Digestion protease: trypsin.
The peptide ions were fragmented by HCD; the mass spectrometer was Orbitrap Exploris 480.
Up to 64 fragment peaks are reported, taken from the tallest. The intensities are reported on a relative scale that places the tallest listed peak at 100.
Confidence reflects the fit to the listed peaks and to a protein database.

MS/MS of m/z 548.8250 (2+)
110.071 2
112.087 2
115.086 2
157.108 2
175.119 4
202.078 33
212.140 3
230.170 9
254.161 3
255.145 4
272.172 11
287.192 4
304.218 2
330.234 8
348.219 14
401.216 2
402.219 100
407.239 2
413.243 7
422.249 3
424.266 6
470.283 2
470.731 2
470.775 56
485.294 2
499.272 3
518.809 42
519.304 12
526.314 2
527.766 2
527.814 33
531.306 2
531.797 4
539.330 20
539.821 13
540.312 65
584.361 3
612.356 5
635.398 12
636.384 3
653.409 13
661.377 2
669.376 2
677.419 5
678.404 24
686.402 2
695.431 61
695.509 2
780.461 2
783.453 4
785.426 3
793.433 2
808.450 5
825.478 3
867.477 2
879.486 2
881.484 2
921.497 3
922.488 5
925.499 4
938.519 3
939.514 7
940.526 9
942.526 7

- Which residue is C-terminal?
  R = arginine.

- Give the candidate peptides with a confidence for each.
  [TMT6plex]-GDPIGRPR (prob. 99%)

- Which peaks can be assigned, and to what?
  175.119 -> y1, 272.172 -> y2, 485.294 -> y4, 695.431 -> y6, 348.219 -> y6++, 287.192 -> b1, 402.219 -> b2, 499.272 -> b3, 612.356 -> b4, 669.376 -> b5, 825.478 -> b6, 413.243 -> b6++, 157.108 -> y1-H2O, 254.161 -> y2-H2O, 255.145 -> y2-NH3, 678.404 -> y6-NH3, 793.433 -> y7-NH3, 808.450 -> b6-NH3, 584.361 -> a4, 539.821 -> p-H2O++, 540.312 -> p-NH3++, 424.266 -> internal-PIGR, 112.087 -> immonium R-NH3, 230.170 -> tag ion

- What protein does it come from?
  Citrate synthase (EG352_17360, A0A1Z3W7E1, Chryseobacterium indologenes), residues 404 to 411; it is shared, with other genes numbering 4.

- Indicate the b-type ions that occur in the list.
  b1, b2, b3, b4, b5 and b6.

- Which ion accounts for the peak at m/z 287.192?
  Ion: b1. m/z: 287.192. Corresponds to the first residue (G), charge 1+.